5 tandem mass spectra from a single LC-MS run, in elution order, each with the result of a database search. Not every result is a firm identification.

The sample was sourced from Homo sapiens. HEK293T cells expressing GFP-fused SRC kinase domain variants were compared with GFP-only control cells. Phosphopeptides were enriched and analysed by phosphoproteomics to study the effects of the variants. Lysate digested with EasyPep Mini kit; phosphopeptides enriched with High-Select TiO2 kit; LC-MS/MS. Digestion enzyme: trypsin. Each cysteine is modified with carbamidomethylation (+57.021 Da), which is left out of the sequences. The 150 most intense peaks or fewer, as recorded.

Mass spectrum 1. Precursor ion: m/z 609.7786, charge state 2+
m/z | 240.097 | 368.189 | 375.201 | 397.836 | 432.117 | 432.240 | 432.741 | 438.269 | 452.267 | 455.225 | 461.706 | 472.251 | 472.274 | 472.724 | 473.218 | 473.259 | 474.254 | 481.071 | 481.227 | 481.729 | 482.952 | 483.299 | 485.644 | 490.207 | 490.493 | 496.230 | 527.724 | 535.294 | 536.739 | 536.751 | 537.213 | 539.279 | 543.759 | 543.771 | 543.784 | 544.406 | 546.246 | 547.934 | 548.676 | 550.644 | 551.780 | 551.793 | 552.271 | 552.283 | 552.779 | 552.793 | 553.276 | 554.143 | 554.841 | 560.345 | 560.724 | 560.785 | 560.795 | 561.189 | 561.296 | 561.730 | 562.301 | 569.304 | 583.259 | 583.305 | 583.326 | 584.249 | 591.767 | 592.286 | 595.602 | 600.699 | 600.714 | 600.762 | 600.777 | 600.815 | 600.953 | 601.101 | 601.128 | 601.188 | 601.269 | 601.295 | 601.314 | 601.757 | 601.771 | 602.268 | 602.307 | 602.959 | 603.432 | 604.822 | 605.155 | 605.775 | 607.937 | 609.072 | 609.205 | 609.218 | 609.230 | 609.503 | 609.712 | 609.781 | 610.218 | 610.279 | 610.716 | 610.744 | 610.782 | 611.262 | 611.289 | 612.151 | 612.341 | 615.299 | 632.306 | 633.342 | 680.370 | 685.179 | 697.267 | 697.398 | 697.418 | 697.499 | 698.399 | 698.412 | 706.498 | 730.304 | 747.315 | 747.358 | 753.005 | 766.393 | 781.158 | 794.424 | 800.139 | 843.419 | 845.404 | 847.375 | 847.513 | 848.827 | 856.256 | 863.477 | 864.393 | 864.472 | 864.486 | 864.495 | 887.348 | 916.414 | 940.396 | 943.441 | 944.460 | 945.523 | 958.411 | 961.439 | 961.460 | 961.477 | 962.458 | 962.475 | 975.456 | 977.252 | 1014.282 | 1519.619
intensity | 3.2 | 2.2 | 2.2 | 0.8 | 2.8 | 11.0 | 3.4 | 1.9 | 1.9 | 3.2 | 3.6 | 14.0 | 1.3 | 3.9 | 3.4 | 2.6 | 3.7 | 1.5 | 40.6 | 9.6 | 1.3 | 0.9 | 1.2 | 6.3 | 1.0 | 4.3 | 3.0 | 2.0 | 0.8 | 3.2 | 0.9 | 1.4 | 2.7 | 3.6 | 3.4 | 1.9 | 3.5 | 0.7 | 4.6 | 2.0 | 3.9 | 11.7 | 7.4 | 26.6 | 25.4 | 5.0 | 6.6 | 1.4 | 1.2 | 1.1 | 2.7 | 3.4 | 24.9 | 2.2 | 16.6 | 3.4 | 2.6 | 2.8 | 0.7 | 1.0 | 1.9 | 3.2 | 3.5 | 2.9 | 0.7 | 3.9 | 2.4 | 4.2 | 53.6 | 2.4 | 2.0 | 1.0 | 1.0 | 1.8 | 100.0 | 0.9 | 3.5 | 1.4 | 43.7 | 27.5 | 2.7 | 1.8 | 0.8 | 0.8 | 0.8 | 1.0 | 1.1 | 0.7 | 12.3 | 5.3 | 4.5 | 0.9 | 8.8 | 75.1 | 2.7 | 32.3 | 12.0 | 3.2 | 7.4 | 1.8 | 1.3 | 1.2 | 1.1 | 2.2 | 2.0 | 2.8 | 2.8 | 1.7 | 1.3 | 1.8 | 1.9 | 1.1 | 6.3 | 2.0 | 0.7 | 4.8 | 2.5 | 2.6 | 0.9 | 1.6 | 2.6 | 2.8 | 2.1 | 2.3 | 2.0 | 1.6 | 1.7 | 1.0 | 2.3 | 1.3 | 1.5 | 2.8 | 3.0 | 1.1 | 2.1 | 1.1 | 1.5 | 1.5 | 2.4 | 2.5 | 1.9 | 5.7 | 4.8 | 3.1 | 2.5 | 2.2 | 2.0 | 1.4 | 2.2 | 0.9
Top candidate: QEPS[+79.9663]PKPNNK, probable
Modified residues: phosphorylation on S4
Matched intensity: 51%
Protein match: Cleavage and polyadenylation specificity factor subunit 7 (CPSF7, Q8N684)
Taxon: Homo sapiens
Observed mass: 1217.543 Da
Order taken from the database: Q1-E2, P5-K6, N9-K10
Annotated peaks: 240.097 = b2-H2O, 375.201 = y3, 432.240 = y8-H3PO4 2+, 432.741 = y8-H3PO4 2+ iso1, 455.225 = y4-NH3, 472.251 = y4, 472.724 = y8-NH3 2+, 481.227 = y8 2+, 481.729 = y8 2+ iso1, 490.207 = int. PS[+79.9663]PK, 527.724 = b9-H2O 2+, 536.751 = y9-H2O 2+, 560.795 = precursor-H3PO4 2+, 561.296 = precursor-H3PO4 2+ iso1, 583.326 = y5-NH3, 600.777 = precursor-H2O 2+, 601.269 = precursor-NH3 2+, 609.781 = precursor 2+, 610.279 = precursor 2+ iso1, 610.782 = precursor 2+ iso2, 611.289 = precursor 2+ iso3, 680.370 = y6-NH3, 697.398 = y6, 747.315 = b6, 847.375 = y7-NH3, 863.477 = y8-H3PO4, 864.393 = y7, 940.396 = b8-H2O, 943.441 = y8-H2O, 958.411 = b8, 961.460 = y8, 962.458 = y8 iso1

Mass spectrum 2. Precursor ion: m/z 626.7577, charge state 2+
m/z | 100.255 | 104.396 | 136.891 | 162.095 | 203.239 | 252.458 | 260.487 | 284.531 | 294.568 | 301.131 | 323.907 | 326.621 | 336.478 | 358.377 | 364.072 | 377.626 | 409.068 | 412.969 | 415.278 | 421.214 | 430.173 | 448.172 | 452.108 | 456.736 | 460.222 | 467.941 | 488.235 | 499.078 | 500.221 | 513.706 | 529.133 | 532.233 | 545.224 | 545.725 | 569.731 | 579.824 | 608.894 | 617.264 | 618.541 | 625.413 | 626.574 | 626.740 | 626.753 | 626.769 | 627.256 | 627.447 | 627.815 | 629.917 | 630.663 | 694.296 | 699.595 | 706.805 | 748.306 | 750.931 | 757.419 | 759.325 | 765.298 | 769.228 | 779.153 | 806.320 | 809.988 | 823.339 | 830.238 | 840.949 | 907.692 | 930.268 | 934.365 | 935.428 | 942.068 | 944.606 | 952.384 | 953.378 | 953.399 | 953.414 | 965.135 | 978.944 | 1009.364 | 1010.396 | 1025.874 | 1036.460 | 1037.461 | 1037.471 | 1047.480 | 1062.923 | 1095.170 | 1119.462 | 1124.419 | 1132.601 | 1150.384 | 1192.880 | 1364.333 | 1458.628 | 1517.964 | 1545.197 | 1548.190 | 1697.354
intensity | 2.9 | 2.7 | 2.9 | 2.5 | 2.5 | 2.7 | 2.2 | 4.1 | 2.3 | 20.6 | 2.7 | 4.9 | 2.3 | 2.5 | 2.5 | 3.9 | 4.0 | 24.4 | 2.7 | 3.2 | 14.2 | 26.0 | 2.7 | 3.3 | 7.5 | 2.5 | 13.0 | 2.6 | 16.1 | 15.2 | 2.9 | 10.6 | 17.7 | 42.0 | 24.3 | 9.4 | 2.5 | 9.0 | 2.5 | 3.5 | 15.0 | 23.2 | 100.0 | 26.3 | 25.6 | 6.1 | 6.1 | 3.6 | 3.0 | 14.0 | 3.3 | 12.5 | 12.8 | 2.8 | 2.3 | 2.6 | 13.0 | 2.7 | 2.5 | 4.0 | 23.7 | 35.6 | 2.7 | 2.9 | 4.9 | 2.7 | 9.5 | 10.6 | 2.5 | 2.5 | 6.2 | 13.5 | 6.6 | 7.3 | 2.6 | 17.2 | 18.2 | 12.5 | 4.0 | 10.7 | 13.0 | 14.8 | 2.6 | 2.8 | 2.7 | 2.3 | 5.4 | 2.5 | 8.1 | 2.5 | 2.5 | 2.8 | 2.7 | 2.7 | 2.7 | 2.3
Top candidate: YHEEYLY[+79.9663]R, likely; YHEEY[+79.9663]LYR, unlikely
Protein match: UDP-N-acetylglucosamine transferase subunit ALG13 (ALG13, Q9NP73)
Taxon: Homo sapiens
Observed mass: 1251.501 Da
Annotated peaks (best match): 301.131 = b2, 430.173 = b3, 545.224 = y7 2+, 626.753 = precursor 2+, 627.256 = precursor 2+ iso1, 694.296 = y4, 806.320 = y5-NH3, 823.339 = y5, 934.365 = y6-H2O, 952.384 = y6

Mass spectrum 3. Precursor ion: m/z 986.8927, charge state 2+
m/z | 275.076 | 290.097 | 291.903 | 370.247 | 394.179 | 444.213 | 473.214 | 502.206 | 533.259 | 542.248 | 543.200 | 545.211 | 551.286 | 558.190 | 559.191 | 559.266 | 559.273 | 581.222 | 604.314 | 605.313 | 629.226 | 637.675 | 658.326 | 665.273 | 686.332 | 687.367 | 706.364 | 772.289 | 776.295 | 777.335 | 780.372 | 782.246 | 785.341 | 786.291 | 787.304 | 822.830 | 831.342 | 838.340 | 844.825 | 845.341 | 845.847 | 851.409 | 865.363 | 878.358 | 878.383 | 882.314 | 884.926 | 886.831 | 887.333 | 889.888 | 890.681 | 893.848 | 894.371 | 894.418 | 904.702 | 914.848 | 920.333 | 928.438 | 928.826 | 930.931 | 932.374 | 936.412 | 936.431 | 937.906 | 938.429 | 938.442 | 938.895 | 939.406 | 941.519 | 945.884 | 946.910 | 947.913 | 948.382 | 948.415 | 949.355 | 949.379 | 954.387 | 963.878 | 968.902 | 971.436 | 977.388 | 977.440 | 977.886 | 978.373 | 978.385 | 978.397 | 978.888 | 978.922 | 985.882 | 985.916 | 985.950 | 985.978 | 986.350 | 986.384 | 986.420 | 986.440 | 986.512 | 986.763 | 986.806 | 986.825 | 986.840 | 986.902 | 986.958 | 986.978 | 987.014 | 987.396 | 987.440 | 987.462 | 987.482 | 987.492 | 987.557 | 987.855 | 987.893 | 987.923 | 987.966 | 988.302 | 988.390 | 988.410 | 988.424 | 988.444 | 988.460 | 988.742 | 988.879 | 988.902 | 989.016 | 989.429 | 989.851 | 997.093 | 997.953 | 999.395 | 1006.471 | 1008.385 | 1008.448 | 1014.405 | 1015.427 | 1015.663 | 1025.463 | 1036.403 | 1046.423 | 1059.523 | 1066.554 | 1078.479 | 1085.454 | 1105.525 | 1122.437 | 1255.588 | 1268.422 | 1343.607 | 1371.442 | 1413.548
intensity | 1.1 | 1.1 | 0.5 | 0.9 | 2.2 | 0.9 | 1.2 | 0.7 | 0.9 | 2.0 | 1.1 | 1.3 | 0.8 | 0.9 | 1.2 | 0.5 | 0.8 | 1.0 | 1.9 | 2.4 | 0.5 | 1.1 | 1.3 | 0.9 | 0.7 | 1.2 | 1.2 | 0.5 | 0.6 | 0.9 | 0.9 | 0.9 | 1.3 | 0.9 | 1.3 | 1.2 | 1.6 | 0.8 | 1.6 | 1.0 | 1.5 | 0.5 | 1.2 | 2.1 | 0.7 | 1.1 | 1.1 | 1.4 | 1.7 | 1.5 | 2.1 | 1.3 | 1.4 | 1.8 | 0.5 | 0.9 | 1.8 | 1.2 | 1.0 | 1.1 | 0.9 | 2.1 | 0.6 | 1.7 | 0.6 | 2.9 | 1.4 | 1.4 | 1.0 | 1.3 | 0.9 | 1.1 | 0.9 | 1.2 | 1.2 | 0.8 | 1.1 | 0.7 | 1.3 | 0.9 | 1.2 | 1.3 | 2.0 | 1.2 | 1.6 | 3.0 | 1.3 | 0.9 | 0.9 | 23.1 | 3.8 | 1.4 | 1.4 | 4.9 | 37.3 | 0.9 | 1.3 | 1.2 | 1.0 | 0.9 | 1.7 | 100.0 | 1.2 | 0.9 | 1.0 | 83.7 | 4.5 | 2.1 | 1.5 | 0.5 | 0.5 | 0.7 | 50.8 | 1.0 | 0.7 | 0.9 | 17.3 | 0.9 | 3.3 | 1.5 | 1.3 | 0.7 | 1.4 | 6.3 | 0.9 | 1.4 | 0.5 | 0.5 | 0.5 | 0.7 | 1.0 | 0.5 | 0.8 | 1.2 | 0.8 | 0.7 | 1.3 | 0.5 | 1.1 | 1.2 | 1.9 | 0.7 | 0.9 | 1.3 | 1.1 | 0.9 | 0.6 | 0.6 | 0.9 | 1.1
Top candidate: SLNY[+79.9663]CGHIY[+79.9663]TPISCK, likely; S[+79.9663]LNYCGHIY[+79.9663]TPISCK, unlikely
Protein match: Ubiquitin carboxyl-terminal hydrolase 7 (USP7, Q93009)
Taxon: Homo sapiens
Observed mass: 1971.771 Da
Annotated peaks (best match): 394.179 = y3, 558.190 = b4, 604.314 = y5, 886.831 = y13 2+, 887.333 = y13 2+ iso1, 937.906 = precursor-H3PO4 2+, 948.382 = y7, 949.379 = y7 iso1, 977.886 = precursor-H2O 2+, 978.373 = precursor-NH3 2+, 978.385 = precursor-H2O 2+ iso1, 978.888 = precursor-H2O 2+ iso2, 1268.422 = b9

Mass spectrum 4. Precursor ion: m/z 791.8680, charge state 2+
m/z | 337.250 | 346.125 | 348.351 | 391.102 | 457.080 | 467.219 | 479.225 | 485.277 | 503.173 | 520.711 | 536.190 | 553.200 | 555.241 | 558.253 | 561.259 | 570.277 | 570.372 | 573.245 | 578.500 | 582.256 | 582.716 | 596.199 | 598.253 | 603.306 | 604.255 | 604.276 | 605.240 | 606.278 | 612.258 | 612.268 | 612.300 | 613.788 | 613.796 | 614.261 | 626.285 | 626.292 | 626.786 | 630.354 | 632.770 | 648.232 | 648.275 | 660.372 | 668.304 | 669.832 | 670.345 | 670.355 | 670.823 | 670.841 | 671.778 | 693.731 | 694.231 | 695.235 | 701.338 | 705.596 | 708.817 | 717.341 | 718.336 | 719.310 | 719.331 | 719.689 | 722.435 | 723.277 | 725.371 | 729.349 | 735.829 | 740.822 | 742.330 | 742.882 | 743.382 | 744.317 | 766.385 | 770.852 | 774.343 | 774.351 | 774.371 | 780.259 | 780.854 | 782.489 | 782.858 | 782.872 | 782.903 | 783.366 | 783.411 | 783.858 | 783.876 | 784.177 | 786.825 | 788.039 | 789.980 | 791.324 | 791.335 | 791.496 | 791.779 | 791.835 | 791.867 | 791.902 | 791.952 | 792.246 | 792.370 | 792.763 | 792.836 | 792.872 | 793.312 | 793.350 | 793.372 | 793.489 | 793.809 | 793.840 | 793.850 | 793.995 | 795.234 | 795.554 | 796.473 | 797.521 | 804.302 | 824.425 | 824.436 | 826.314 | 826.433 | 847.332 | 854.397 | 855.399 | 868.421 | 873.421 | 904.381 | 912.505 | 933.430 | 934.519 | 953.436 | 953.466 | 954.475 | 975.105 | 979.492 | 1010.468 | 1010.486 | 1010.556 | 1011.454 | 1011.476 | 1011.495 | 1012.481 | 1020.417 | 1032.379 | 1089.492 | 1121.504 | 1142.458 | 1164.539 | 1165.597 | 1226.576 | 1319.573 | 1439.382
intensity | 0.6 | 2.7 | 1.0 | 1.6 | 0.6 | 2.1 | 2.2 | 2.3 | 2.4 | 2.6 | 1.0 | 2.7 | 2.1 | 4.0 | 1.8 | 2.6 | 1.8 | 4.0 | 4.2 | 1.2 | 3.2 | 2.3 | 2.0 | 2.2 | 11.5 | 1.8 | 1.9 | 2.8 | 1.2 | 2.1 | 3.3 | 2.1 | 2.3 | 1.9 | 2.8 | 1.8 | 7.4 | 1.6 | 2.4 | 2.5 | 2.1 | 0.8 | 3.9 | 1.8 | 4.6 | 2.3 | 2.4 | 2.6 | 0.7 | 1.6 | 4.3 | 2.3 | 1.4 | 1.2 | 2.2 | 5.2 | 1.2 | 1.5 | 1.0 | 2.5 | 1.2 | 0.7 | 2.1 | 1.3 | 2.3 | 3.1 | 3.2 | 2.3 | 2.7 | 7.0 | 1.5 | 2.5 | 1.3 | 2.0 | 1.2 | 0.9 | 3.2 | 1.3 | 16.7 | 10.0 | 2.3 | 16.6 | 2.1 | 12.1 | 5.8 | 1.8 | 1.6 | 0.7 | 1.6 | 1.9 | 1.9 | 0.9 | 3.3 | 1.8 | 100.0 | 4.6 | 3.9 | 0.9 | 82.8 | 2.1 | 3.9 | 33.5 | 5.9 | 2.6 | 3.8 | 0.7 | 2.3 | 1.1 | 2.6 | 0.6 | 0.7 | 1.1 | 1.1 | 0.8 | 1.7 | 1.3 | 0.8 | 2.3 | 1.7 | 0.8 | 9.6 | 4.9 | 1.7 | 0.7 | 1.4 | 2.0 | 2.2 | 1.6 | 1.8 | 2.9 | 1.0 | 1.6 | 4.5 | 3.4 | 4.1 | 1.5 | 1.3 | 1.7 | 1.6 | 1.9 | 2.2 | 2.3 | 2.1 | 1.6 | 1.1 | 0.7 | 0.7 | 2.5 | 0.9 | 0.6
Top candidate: EDISQGVHISVY[+79.9663]R, confident
Modified residues: phosphorylation on Y12
Matched intensity: 33%
Protein match: U4/U6 small nuclear ribonucleoprotein Prp3 (PRPF3, O43395)
Taxon: Homo sapiens
Observed mass: 1581.721 Da
Order taken from the database: E1-D2, I3-Q5, S10-V11, Y12-R13
Annotated peaks: 555.241 = b5-H2O, 561.259 = y9-NH3 2+, 573.245 = b5, 604.255 = y4, 604.276 = y10-H2O 2+, 612.258 = b6-H2O, 669.832 = y11 2+, 717.341 = y5, 729.349 = b7, 742.882 = precursor-H3PO4 2+, 743.382 = precursor-H3PO4 2+ iso1, 782.858 = precursor-H2O 2+, 783.366 = precursor-H2O 2+ iso1, 791.867 = precursor 2+, 854.397 = y6, 855.399 = y6 iso1, 953.466 = y7, 954.475 = y7 iso1, 979.492 = b9, 1010.486 = y8, 1121.504 = y9-NH3, 1165.597 = b11

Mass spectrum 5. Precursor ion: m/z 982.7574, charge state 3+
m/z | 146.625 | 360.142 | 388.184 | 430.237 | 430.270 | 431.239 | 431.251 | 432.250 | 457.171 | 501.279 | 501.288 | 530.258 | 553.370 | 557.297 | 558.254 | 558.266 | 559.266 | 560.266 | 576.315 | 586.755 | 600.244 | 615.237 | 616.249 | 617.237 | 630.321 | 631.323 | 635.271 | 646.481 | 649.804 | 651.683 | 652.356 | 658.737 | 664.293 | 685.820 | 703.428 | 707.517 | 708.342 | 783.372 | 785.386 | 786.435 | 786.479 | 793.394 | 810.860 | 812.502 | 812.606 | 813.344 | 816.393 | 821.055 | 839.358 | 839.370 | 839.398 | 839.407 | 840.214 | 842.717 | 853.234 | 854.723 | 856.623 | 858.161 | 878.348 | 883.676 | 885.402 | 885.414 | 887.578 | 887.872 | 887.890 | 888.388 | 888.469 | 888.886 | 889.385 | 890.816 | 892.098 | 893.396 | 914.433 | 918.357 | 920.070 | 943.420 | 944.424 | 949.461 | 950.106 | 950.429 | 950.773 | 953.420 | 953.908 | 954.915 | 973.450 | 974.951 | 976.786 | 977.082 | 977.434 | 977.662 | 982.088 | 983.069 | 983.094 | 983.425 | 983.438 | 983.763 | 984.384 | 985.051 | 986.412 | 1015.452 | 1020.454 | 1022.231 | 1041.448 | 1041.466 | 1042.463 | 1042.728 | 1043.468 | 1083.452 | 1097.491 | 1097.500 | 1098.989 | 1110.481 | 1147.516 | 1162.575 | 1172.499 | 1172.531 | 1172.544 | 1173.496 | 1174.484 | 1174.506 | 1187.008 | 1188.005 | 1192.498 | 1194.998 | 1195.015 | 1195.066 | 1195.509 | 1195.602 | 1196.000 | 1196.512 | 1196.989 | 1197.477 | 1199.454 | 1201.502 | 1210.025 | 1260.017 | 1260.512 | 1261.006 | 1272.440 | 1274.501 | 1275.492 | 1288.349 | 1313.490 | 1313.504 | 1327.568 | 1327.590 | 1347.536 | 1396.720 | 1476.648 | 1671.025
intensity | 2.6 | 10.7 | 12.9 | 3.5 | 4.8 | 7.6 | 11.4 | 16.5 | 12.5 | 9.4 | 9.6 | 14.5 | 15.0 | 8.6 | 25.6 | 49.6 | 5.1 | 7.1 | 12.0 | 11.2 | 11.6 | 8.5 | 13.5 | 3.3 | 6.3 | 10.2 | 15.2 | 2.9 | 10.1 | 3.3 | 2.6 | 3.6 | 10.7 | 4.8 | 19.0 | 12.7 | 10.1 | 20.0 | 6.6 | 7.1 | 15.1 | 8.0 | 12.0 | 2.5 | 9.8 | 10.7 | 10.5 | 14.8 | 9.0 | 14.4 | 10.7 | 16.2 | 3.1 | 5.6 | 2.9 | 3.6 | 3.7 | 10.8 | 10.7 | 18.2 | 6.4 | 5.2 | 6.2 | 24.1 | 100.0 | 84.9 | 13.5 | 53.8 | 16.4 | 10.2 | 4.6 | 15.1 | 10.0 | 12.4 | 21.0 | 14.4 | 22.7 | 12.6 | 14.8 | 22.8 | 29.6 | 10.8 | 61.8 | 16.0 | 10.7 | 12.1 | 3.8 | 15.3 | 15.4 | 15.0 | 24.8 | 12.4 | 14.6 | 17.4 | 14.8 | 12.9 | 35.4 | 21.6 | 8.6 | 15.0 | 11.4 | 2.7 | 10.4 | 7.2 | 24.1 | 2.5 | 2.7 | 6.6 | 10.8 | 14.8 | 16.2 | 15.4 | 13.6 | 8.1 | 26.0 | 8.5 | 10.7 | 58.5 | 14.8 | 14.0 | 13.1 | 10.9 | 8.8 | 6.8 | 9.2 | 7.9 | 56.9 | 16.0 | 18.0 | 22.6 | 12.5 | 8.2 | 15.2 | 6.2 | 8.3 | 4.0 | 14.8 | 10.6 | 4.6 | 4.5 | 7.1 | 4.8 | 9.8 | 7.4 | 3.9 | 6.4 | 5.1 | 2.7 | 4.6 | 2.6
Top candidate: MPETVPQEEMPGPPLNSES[+79.9663]GEEAPTGR, probable; MPETVPQEEMPGPPLNS[+79.9663]ESGEEAPTGR, unlikely
Modified residues: phosphorylation on S19
Matched intensity: 24%
Protein match: DNA-directed RNA polymerase I subunit RPA34 (POLR1G, O15446)
Taxon: Homo sapiens
Observed mass: 2945.250 Da
Order taken from the database: M1-V5, P6-Q7, P13-L15, S17-S19, G20-E21, P24-R27
Annotated peaks (best match): 430.237 = y4, 501.279 = y5, 558.254 = b5, 576.315 = int. PGPPLN, 600.244 = y11 2+, 630.321 = y6, 783.372 = b7, 810.860 = y15 2+, 816.393 = y8, 839.358 = y16 2+, 885.402 = y9-H3PO4, 887.890 = y17 2+, 888.388 = y17 2+ iso1, 888.886 = y17 2+ iso2, 889.385 = y17 2+ iso3, 950.106 = precursor-H3PO4 3+, 953.420 = y18 2+, 977.082 = precursor-NH3 3+, 1041.448 = b9, 1097.491 = y21-H3PO4 2+, 1172.499 = b10, 1194.998 = y22 2+, 1199.454 = y11, 1313.504 = y12